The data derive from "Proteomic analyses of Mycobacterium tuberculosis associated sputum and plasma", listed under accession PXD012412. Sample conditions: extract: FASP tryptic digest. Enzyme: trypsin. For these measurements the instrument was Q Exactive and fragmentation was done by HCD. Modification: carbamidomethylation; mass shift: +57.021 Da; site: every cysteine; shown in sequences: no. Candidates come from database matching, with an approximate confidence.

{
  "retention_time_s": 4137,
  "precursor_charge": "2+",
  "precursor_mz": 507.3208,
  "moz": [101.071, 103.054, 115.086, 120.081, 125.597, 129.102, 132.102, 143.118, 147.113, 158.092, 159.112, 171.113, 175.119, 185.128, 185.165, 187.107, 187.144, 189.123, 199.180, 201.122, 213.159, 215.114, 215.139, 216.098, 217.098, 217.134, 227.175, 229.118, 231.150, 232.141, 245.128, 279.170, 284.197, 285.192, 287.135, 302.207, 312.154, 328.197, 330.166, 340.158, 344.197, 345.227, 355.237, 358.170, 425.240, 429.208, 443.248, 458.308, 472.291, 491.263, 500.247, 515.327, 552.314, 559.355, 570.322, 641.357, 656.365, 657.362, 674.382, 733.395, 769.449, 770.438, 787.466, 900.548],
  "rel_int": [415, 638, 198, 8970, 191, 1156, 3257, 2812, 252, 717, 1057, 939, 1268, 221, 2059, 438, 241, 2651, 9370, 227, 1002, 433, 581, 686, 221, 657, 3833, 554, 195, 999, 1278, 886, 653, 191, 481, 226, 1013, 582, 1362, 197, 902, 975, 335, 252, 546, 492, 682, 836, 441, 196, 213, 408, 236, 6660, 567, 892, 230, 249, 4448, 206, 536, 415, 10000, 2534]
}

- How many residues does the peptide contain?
  A total of 9 residues.

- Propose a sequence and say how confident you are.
  #1 ILLDTLLGR: 0.99

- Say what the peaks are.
  143.118 internal LG-CO, 158.092 y1-NH3, 171.113 internal LG, 175.119 y1, 187.144 internal TL-CO, 199.180 a2, 201.122 internal LD-CO, 215.114 y2-NH3, 215.139 internal TL, 227.175 b2, 229.118 internal LD, 232.141 y2, 284.197 internal LLG, 312.154 internal LDT-H2O, 328.197 y3-NH3, 330.166 internal LDT, 345.227 y3, 443.248 internal LLDT, 458.308 y4, 559.355 y5, 656.365 y6-H2O, 674.382 y6, 769.449 y7-H2O, 770.438 y7-NH3, 787.466 y7, 900.548 y8

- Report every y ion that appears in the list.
  y1, y2, y3, y4, y5, y6, y7 and y8.

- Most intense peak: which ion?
  The ion at m/z 787.466 is y7, corresponding to the last 7 residues (LDTLLGR), charge 1+.